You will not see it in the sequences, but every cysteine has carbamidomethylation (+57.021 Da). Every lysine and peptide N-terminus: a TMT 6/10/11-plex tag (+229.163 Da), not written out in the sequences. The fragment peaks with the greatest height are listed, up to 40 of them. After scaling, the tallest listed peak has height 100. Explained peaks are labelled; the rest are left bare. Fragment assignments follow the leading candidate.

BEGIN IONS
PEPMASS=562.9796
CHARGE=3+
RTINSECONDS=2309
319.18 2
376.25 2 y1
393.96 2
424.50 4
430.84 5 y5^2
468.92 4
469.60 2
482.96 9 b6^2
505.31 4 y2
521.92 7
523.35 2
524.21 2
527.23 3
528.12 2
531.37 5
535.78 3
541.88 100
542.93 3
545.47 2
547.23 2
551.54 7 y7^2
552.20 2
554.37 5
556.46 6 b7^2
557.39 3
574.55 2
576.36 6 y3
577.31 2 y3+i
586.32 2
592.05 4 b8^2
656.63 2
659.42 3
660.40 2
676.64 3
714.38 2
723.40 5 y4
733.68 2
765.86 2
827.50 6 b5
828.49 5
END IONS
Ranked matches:
1. VQEQLHM[+15.9949]AEK 99%
Theoretical neutral mass: 1685.9176 Da | Error: -0.4 ppm | Share of listed intensity explained: 24% | Bond coverage: 6 of 9 | Organism: Homo sapiens | Measured neutral mass: 1685.917 Da | Stretches of unproven order: V1-E3, Q4-L5

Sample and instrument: The biological material was derived from Homo sapiens. Sample details: fraction: 18. The enzyme used for digestion was trypsin. Fragmentation by CID; spectra measured on Orbitrap Fusion Lumos. Fragment m/z values are accurate only to about 0.5.